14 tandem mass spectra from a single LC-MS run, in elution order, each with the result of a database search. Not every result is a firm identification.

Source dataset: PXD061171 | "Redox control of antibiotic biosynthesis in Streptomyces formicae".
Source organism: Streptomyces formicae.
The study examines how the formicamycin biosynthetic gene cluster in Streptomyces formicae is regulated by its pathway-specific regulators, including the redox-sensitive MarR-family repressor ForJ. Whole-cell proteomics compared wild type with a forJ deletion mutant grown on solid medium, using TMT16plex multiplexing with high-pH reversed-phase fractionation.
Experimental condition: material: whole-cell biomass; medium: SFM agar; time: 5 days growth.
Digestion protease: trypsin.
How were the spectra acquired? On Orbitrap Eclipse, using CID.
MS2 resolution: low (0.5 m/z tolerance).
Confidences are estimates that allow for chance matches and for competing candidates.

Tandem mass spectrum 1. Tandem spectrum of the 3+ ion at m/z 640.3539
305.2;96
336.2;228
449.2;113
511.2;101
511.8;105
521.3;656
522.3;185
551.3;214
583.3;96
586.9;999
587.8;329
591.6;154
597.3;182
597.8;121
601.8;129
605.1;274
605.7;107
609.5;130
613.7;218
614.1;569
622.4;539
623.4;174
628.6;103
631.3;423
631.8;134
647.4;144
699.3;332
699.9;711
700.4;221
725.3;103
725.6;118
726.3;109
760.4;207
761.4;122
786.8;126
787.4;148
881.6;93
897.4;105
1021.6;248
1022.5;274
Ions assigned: 628.6 -> y6, 725.6 -> y7 +P, 1021.6 -> y10 +PAQ, 511.2 -> y10^2, 699.9 -> y14^2, 521.3 -> b2 +(tmtpro)-TD, 760.4 -> b5 +PAA, 897.4 -> b6 +H, 449.2 -> b6^2, 597.3 -> b9^2 +PAQ, 522.3 -> b2+i, 761.4 -> b5+i
Proposed sequence: (tmtpro)-TDPAAHPAQPPASVVR with an M+1 precursor
How sure: low

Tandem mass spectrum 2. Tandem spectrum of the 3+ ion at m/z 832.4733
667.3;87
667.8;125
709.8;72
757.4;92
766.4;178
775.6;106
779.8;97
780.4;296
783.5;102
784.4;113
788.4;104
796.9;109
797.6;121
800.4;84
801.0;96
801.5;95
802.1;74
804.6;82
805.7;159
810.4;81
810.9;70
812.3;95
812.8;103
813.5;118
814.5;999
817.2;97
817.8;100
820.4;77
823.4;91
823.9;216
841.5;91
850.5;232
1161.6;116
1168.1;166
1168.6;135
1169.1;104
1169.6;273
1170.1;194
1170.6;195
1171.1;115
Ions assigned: 667.3 -> y13^2, 780.4 -> y15^2 +PE, 1161.6 -> b5, 813.5 -> b10^2
Proposed sequence: (tmtpro)-K(tmtpro)PTPEAPQAPETGPRPGR with an M+1 precursor
How sure: low

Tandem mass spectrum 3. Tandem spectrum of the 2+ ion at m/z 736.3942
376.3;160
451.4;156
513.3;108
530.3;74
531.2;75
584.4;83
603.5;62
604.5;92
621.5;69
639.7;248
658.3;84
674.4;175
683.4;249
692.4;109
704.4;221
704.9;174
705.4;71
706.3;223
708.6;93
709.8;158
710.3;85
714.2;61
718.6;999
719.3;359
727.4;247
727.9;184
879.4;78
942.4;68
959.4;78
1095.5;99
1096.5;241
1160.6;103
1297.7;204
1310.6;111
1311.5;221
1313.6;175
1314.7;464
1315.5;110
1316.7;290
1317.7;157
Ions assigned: 530.3 -> y4, 1095.5 -> y9, 376.3 -> b1 +(tmtpro)-A, 513.3 -> b2 +H, 584.4 -> b3 +A, 683.4 -> b4 +V
Proposed sequence: (tmtpro)-AHAVEEAFHR with an M+1 precursor
How sure: low

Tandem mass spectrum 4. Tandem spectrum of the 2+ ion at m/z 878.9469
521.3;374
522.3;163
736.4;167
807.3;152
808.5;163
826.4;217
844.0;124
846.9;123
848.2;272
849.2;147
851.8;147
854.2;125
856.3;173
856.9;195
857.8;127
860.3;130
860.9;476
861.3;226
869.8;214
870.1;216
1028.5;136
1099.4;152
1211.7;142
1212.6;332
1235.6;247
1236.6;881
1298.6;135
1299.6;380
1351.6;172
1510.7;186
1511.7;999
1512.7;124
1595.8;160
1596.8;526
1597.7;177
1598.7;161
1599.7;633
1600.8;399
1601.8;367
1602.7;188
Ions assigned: 1235.6 -> y13, 521.3 -> b2 +(tmtpro)-TD, 736.4 -> b5 +SGA, 807.3 -> b6 +A, 1211.7 -> b10, 1298.6 -> b11 +S, 1510.7 -> b13 +PD, 522.3 -> b2+i
Proposed sequence: (tmtpro)-TDSGAAGYALSPDAR with an M+1 precursor
How sure: moderate

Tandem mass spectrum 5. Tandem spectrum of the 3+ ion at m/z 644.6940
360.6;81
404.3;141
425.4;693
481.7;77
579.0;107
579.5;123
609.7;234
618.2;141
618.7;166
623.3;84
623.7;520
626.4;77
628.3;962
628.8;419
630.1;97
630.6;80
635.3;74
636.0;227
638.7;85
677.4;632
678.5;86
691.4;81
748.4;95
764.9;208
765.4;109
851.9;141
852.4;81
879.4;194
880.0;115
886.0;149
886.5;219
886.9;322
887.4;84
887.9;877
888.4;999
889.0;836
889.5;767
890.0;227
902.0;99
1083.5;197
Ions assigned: 425.4 -> y4^2, 628.3 -> y8^2, 764.9 -> y11^2 +TGN(deam), 404.3 -> b1 +(tmtpro)-V, 677.4 -> b4 +TGN(deam), 748.4 -> b5 +A, 1083.5 -> b8 +YGD, 879.4 -> b11^2 +EIK(tmtpro), 638.7 -> parent-18^3, 678.5 -> b4+i
Proposed sequence: (tmtpro)-VTGN(deam)AYGDEIK(tmtpro)R
How sure: very high

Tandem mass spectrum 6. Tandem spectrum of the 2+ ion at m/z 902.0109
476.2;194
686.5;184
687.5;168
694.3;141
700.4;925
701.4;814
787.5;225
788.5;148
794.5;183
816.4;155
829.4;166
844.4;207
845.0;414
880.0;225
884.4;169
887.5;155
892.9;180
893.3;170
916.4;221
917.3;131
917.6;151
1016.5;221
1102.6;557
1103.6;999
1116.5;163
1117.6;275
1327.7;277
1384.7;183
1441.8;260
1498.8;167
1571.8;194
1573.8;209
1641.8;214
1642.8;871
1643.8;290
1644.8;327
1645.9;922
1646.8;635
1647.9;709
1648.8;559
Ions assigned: 701.4 -> y7, 816.4 -> y8 +D, 1016.5 -> y10 +VT, 1117.6 -> y11 +T, 1327.7 -> y13 +PL, 1384.7 -> y14 +G, 1441.8 -> y15 +G, 476.2 -> b3 +(tmtpro)-GGG, 686.5 -> b5 +PL, 787.5 -> b6 +T, 1102.6 -> b9 +VTD, 1571.8 -> b14, 892.9 -> parent-18^2, 788.5 -> b6+i
Proposed sequence: (tmtpro)-GGGPLTVTDAN(deam)VALGR
How sure: moderate
Could also be: (tmtpro)-GGGPLTVTDANVALGR with an M+1 precursor (very low)
Deamidation and a 13C precursor both add about 1 Da.

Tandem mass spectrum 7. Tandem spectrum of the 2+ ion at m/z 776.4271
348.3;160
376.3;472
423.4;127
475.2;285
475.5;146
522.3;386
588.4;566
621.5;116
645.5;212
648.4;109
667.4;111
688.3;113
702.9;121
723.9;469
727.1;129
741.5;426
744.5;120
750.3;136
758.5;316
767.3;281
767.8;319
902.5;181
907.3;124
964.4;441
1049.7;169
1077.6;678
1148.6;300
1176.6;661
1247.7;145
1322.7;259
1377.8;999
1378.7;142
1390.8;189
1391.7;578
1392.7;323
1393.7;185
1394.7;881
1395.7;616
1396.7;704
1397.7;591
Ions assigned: 907.3 -> y8, 964.4 -> y9 +G, 1077.6 -> y10 +L, 1176.6 -> y11 +V, 376.3 -> b1 +(tmtpro)-A, 475.2 -> b2 +V, 588.4 -> b3 +L, 645.5 -> b4 +G, 902.5 -> b7 +EGA, 1049.7 -> b8 +F, 1148.6 -> b9 +V, 1377.8 -> b11 +ND, 348.3 -> a1, 767.8 -> parent-18^2, 1378.7 -> b11+i
Proposed sequence: (tmtpro)-AVLGEGAFVNDR
How sure: very high

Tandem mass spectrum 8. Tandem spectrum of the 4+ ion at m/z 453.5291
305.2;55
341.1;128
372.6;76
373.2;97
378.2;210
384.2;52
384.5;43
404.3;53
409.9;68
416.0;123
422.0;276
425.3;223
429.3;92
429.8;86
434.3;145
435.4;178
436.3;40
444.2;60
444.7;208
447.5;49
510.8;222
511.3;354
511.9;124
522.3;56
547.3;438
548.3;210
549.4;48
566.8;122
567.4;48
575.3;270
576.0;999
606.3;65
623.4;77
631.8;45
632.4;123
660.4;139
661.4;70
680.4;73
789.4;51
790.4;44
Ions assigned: 429.3 -> y4^2, 511.3 -> y5^2 +Y, 341.1 -> y5^3, 575.3 -> y6^2 +E, 631.8 -> y7^2 +L, 422.0 -> y7^3, 434.3 -> b1 +(tmtpro)-E, 547.3 -> b2 +L, 660.4 -> b3 +L, 789.4 -> b4 +E, 548.3 -> b2+i, 661.4 -> b3+i
Proposed sequence: (tmtpro)-ELLEYLHRK(tmtpro) with an M+2 precursor
How sure: very high

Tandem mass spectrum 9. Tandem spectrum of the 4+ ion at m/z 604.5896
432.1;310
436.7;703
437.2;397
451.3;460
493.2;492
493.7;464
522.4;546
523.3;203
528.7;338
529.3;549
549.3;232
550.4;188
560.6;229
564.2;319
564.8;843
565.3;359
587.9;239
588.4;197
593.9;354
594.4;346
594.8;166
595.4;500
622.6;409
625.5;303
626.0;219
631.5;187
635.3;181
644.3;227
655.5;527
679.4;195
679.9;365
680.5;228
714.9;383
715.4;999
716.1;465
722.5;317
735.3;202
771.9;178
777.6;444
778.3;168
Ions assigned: 451.3 -> y1 +K(tmtpro), 522.4 -> y2 +A, 722.5 -> y4 +SL, 594.4 -> y9^2, 644.3 -> y10^2 +V, 679.4 -> y11^2 +A, 715.4 -> y12^2 +A, 771.9 -> y13^2 +L, 560.6 -> y14^3 +H, 549.3 -> b2 +(tmtpro)-ED, 735.3 -> b4 +AD, 631.5 -> b16^3, 523.3 -> y2+i
Proposed sequence: (tmtpro)-EDADHLAAVASGLHSLAK(tmtpro) with an M+2 precursor
How sure: very high

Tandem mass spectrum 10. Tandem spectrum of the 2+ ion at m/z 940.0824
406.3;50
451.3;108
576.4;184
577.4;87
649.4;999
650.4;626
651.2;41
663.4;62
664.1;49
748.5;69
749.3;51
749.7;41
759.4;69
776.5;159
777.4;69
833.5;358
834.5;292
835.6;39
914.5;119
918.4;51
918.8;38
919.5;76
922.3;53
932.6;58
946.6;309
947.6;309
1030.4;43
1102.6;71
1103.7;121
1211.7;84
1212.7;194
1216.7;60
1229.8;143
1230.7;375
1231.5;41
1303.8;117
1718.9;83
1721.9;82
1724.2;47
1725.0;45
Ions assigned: 451.3 -> y1 +K(tmtpro), 649.4 -> y3 +PT, 835.6 -> y5 +SV, 932.6 -> y6 +P, 406.3 -> b1 +(tmtpro)-T, 576.4 -> b3 +AV, 663.4 -> b4 +S, 776.5 -> b5 +L, 833.5 -> b6 +G, 946.6 -> b7 +I, 1229.8 -> b10 +PSV, 914.5 -> y6-18, 759.4 -> b5-17, 1211.7 -> b10-18, 1212.7 -> b10-17, 577.4 -> b3+i, 777.4 -> b5+i
Proposed sequence: (tmtpro)-TAVSLGIPSVPTK(tmtpro) with an M+1 precursor
How sure: very high

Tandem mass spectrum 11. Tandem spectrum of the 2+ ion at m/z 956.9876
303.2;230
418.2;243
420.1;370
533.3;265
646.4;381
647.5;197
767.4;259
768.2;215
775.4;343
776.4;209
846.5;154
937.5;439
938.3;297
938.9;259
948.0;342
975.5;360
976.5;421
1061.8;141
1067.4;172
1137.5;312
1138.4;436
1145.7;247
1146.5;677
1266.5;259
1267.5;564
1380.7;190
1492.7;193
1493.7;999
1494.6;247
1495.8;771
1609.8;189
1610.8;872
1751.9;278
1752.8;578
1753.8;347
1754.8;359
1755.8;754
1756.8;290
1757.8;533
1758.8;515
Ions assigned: 303.2 -> y3 +AGR, 418.2 -> y4 +D, 767.4 -> y7 +SFD, 937.5 -> y9 +GI, 1137.5 -> y11 +AE, 1266.5 -> y12 +E, 1492.7 -> y14 +LL, 420.1 -> b1 +(tmtpro)-D, 533.3 -> b2 +L, 646.4 -> b3 +L, 775.4 -> b4 +E, 846.5 -> b5 +A, 975.5 -> b6 +E, 1145.7 -> b8 +GI, 1609.8 -> b12, 647.5 -> b3+i, 776.4 -> b4+i, 938.3 -> y9+i
Proposed sequence: (tmtpro)-DLLEAEGISFDDAGR with an M+1 precursor
How sure: very high

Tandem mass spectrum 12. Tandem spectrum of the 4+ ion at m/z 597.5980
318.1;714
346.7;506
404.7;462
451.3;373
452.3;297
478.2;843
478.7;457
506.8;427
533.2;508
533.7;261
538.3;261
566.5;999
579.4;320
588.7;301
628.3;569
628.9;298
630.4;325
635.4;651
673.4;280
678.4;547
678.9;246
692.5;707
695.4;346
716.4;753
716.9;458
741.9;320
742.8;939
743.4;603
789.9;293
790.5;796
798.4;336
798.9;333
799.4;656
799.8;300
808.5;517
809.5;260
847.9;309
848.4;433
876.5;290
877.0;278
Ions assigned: 451.3 -> y1 +K(tmtpro), 538.3 -> y2 +S, 635.4 -> y3 +P, 566.5 -> y9^2, 630.4 -> y11^2 +GA, 716.4 -> y13^2 +GD, 789.9 -> y14^2 +F, 695.4 -> b4, 808.5 -> b5 +L, 628.3 -> b10^2, 741.9 -> b13^2 +GAV, 798.4 -> b14^2 +I, 847.9 -> b15^2 +V, 876.5 -> b16^2 +G, 678.9 -> y12-18^2, 692.5 -> y4 or b12^2, 809.5 -> b5+i
Proposed sequence: (tmtpro)-ATAFLFGDGAGAVIVGPSK(tmtpro) with an M+1 precursor
How sure: very high

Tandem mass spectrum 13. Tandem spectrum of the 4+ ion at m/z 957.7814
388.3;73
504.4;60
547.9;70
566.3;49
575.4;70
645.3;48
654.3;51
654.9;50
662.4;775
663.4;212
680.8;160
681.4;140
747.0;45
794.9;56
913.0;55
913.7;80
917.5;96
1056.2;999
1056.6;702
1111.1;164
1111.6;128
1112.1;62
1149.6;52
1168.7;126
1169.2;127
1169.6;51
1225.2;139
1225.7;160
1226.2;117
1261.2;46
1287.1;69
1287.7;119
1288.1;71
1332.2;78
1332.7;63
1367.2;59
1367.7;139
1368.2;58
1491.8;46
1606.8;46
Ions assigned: 662.4 -> y4, 547.9 -> y5^2 +K(tmtpro), 913.0 -> y13^2, 1111.1 -> y17^2, 1168.7 -> y18^2 +D, 1225.7 -> y19^2 +L, 917.5 -> y23^3, 1149.6 -> b8, 1491.8 -> b12, 1606.8 -> b13 +D, 1367.7 -> b25^2, 1056.2 -> b26^3 +K(tmtpro), 1287.1 -> b23-18^2, 566.3 -> a3, 663.4 -> y4+i
Proposed sequence: (tmtpro)-AFAGYYTAGTALDPVSLSTDLTAAAK(tmtpro)PGGK(tmtpro) with an M+1 precursor
How sure: high

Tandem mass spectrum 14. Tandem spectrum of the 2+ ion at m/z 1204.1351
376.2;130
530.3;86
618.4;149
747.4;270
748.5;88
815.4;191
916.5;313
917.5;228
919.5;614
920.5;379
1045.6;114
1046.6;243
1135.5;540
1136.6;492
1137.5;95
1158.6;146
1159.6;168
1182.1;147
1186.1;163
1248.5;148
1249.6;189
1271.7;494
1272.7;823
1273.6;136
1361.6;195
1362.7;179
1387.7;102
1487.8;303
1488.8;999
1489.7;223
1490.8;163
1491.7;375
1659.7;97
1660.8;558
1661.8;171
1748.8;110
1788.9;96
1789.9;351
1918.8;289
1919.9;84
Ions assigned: 530.3 -> y4, 815.4 -> y7 +GVE, 916.5 -> y8 +T, 1045.6 -> y9 +E, 1158.6 -> y10 +L, 1271.7 -> y11 +L, 1487.8 -> y13 +TD, 1659.7 -> y15 +GD, 1788.9 -> y16 +E, 376.2 -> b1 +(tmtpro)-A, 618.4 -> b3 +LE, 747.4 -> b4 +E, 919.5 -> b6 +GD, 1135.5 -> b8 +TD, 1248.5 -> b9 +L, 1361.6 -> b10 +L, 748.5 -> b4+i, 917.5 -> y8+i, 920.5 -> b6+i, 1136.6 -> b8+i, 1362.7 -> b10+i
Proposed sequence: (tmtpro)-ALEEGDTDLLETGVEELLR with an M+1 precursor
How sure: very high